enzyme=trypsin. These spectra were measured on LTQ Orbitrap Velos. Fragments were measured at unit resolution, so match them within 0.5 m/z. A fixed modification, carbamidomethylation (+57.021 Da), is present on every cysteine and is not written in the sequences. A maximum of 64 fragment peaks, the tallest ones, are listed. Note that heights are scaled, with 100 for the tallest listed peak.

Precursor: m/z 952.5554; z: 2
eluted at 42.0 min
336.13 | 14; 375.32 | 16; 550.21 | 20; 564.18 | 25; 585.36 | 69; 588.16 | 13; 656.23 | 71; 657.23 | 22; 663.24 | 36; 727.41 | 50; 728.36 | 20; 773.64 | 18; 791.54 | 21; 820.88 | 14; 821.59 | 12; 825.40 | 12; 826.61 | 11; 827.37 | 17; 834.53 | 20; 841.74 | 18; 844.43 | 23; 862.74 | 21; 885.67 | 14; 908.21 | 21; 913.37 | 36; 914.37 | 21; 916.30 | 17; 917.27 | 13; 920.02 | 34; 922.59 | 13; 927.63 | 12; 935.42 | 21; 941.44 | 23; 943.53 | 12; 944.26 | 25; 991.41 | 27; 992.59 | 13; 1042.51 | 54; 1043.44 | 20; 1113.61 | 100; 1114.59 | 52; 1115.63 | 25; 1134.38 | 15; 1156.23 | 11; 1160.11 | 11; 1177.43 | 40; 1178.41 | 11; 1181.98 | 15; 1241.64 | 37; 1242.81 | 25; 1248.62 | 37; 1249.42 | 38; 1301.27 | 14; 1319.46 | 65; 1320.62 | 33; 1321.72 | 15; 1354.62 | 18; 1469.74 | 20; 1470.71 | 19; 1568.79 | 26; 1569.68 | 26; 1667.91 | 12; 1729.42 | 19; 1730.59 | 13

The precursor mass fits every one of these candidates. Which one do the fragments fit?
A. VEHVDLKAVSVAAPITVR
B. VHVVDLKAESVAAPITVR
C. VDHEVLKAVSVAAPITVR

B: VHVVDLKAESVAAPITVR. Match counts for b and y ions: 12 for A, 23 for B and 12 for C.

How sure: 0.99
Fragment assignments:
y11: 1113.61
y6: 656.23
y5: 585.36
b13: 1319.46
y10: 1042.51
y11 isotope: 1114.59
y7: 727.41
b11: 1177.43
y12: 1241.64
b12: 1248.62
b6: 663.24
y9: 913.37
b13 isotope: 1320.62
b9: 991.41
y15 isotope: 1569.68
y15: 1568.79
y12 isotope: 1242.81
prec-NH3(2+): 944.26
b8-H2O: 844.43
y6 isotope: 657.23
b7: 791.54
y9 isotope: 914.37
y14: 1469.74
b5: 550.21
y7 isotope: 728.36
y16(2+) or a8: 834.53
y10 isotope: 1043.44
y14 isotope: 1470.71
y13: 1354.62
y3: 375.32
b3: 336.13
b9 isotope: 992.59
prec-H2O(2+): 943.53
y16: 1667.91
b11 isotope: 1178.41